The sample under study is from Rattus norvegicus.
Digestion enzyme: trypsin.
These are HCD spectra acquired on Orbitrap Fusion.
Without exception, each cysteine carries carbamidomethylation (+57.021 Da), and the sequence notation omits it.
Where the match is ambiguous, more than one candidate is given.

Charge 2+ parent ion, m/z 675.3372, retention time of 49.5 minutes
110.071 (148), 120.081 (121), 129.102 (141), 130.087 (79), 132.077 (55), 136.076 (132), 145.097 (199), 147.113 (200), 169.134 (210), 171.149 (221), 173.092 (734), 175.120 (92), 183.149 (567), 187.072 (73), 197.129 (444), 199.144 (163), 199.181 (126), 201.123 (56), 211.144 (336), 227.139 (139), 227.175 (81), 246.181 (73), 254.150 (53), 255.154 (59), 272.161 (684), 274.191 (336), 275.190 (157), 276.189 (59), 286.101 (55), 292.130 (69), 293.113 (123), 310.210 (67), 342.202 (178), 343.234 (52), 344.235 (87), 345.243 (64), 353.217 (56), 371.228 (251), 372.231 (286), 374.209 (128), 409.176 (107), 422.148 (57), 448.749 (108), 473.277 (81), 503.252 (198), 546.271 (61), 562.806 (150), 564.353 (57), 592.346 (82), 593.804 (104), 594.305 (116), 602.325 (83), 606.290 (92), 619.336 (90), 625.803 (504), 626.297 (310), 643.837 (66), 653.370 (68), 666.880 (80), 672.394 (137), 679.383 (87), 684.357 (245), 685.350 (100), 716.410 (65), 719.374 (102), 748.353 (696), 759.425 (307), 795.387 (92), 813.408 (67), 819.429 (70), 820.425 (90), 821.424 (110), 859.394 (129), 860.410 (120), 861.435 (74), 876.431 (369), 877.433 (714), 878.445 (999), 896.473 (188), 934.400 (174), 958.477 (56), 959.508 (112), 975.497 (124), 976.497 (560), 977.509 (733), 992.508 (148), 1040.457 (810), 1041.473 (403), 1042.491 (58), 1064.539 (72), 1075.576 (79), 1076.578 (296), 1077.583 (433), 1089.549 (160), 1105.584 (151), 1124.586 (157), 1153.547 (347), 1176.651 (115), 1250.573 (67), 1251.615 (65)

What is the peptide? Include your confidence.
VPIYEPLEM[+15.9949]DK
Probability correct: 99%

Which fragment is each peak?
mz,ion
147.113,y1
409.176,y3
748.353,y6
1040.457,y8
1153.547,y9
625.803,y10++
197.129,b2
310.210,b3
473.277,b4
602.325,b5
129.102,y1-H2O
130.087,y1-NH3
684.357,y6-CH4SO
859.394,y7-H2O
1089.549,y9-CH4SO
593.804,y10-CH4SO++
169.134,a2
374.209,PIY internal
503.252,PIYE internal
136.076,immonium Y
594.305,y10-CH4SO++ M+1

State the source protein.
5'-nucleotidase (Nt5e, P21588), residues 483 to 493.